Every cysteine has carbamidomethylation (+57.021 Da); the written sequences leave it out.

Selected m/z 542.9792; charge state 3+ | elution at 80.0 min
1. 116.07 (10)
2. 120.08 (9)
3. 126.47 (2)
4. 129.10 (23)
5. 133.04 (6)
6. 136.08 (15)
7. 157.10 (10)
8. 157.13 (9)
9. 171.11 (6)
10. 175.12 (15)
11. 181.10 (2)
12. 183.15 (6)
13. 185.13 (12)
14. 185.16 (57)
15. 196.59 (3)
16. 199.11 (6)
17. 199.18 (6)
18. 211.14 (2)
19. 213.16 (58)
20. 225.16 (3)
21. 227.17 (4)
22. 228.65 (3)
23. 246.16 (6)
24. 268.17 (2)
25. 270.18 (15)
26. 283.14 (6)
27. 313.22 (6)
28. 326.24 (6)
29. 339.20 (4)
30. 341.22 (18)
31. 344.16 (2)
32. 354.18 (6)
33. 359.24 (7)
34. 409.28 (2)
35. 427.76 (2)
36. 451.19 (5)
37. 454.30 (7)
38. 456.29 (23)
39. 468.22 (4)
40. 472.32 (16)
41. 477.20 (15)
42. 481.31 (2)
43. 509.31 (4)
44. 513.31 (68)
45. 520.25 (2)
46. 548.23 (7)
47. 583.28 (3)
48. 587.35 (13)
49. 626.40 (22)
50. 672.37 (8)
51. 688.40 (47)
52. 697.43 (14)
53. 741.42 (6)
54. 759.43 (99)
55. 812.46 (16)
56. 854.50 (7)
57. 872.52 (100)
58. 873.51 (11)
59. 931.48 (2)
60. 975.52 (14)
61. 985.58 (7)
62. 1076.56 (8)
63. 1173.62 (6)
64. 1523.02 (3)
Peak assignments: 175.12: y1, 246.16: y2, 359.24: y3, 456.29: y4, 228.65: y4^2, 513.31: y5, 626.40: y6, 697.43: y7, 812.46: y8, 975.52: y9, 1173.62: y11, 157.10: b2, 270.18: b3, 341.22: b4, 454.30: b5, 129.10: a2, 313.22: a4, 268.17: IGP internal, 339.20: AIGP internal, 477.20: PTYD internal, 548.23: PTYDA internal, 136.08: immonium Y
First choice: GVLALPTYDAIGPIAR
ID confidence: confident
Other candidates: nothing close
Calculated mass: 1625.9141 Da; Precursor error: +1.0 ppm; Explained intensity: 36%; Bonds covered: 13 of 15; Stretches of unproven order: G1-V2, P6-T7

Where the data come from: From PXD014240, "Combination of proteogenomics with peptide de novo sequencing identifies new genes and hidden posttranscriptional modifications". The sample was sourced from Sordaria macrospora. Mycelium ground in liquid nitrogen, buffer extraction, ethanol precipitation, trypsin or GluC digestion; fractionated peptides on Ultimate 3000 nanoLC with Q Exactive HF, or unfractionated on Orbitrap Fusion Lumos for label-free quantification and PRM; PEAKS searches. Recorded for this sample: strain: R19027 (wild type); genotype: wild type; genome: PRJNA391581; material: mycelium; time: 7 days; medium: BMM liquid medium; method: trypsin digestion, pH 8. Proteins were proteolysed with trypsin.